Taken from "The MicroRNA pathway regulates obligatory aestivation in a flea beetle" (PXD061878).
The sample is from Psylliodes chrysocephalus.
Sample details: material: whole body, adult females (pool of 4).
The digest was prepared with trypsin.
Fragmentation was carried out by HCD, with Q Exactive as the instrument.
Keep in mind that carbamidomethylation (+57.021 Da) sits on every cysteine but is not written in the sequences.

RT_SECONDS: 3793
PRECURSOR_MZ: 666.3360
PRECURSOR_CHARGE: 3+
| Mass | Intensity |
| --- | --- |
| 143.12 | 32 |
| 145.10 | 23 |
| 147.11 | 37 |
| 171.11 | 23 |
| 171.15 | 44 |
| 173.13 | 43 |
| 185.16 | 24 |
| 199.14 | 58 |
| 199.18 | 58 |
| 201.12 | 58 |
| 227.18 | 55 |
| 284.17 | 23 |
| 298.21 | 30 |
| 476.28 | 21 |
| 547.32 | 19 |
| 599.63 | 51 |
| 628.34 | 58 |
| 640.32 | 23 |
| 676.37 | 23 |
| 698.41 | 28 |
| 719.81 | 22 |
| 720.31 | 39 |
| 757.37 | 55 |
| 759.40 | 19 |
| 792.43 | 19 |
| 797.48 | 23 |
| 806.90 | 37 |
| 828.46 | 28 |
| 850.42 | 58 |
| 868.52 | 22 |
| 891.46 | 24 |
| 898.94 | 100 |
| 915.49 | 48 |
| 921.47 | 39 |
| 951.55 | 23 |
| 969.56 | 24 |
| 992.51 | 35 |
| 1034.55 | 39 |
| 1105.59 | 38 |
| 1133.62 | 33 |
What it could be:
  VTPSVSFPQDQLEALTSR and a sodium ion in place of a proton (+21.982 Da), position not fixed by the fragments [0.40]
Observed mass: 1995.986 Da
What each peak is: 898.94 is y16^2, 201.12 is b2, 850.42 is y15^2, 757.37 is y13^2, 599.63 is y16^3, 173.13 is a2, 806.90 is y14^2, 676.37 is y6, 640.32 is y11^2, 476.28 is y4, 547.32 is y5